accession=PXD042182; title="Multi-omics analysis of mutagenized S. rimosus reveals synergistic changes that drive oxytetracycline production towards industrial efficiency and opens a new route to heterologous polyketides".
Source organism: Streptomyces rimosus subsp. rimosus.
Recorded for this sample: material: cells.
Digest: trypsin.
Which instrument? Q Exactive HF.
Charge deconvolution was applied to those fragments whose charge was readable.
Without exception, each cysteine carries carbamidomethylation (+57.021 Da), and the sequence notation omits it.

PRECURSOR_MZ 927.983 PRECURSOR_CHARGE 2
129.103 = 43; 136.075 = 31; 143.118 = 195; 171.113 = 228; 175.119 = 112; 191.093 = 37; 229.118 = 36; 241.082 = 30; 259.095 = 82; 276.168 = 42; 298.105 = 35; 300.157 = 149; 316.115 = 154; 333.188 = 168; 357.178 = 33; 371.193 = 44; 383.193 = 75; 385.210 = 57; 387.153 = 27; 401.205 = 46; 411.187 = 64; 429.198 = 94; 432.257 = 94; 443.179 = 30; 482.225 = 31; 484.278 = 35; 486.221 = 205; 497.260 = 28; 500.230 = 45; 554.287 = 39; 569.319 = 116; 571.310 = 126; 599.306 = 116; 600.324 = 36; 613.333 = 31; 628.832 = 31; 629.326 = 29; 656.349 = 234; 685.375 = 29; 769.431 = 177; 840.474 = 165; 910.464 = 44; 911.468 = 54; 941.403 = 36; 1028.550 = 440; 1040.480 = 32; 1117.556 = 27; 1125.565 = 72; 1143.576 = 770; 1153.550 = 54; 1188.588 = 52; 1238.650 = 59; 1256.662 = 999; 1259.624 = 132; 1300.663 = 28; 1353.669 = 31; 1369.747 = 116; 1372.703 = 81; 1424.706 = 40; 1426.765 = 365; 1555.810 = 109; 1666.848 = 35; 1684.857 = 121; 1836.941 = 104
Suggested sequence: AVEEGILDTSALSHVGTR
Match probability: 99%
Alternatives: -
Modifications: none; Explained intensity: 82%; Measured neutral mass: 1853.951 Da
Peak identities: 175.119 (y1 +R) | 276.168 (y2 +T) | 333.188 (y3 +G) | 432.257 (y4 +V) | 569.319 (y5 +H) | 656.349 (y6 +S) | 769.431 (y7 +L) | 840.474 (y8 +A) | 1028.550 (y10 +TS) | 1143.576 (y11 +D) | 1256.662 (y12 +L) | 628.832 (y12²⁺) | 1369.747 (y13 +I) | 685.375 (y13²⁺) | 1426.765 (y14 +G) | 1555.810 (y15 +E) | 1684.857 (y16 +E) | 171.113 (b2 +AV) | 300.157 (b3 +E) | 429.198 (b4 +E) | 486.221 (b5 +G) | 599.306 (b6 +I) | 1125.565 (y11-H2O) | 1238.650 (y12-H2O) | 1666.848 (y16-H2O) | 411.187 (b4-H2O) | 910.464 (b9-H2O) | 143.118 (a2) | 401.205 (a4) | 571.310 (a6) | 229.118 (int. VE) | 241.082 (int. EE-H2O) | 259.095 (int. EE) | 298.105 (int. EEG-H2O) | 316.115 (int. EEG)